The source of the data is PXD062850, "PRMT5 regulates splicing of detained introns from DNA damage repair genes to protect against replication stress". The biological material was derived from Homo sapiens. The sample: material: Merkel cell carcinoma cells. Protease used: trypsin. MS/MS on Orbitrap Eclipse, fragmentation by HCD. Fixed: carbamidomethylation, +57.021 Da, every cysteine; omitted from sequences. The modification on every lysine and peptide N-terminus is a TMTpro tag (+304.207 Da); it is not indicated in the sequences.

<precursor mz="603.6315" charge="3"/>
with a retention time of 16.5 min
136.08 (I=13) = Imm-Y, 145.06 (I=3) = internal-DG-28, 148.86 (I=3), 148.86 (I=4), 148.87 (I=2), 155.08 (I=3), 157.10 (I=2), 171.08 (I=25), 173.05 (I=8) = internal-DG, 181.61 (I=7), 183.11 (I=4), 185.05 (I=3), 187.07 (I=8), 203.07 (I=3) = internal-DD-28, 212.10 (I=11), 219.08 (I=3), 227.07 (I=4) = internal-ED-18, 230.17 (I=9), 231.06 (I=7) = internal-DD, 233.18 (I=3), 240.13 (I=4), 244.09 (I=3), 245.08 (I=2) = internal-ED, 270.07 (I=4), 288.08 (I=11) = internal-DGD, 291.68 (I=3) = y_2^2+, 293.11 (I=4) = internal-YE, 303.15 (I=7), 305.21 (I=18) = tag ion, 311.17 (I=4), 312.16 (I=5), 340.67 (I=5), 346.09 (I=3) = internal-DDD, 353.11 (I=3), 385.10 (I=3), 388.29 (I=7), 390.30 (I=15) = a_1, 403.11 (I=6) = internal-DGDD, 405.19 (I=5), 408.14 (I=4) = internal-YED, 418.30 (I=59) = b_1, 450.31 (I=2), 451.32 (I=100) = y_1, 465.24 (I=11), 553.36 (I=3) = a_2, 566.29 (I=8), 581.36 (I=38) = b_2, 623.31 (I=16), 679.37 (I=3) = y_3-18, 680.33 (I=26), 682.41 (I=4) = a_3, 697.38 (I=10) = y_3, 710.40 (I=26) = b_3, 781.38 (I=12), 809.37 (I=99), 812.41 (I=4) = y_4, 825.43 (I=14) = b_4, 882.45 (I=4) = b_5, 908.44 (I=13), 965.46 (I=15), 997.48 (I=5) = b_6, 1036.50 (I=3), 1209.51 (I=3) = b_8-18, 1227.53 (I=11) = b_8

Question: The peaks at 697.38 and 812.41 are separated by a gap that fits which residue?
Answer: The distance between the peaks is 115.03, which fits the residue mass of aspartate (D), 115.03.

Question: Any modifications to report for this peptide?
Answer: No modifications to list.

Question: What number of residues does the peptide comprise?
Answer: The peptide has 10 residues.

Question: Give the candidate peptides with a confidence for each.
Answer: IYEDGDDDMK (confidence 0.99)

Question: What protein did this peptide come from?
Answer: Calcyclin-binding protein (CACYBP, Q9HB71), residues 198 to 207.

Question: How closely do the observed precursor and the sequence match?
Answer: The computed m/z is 603.6338; the error is therefore -3.8 ppm.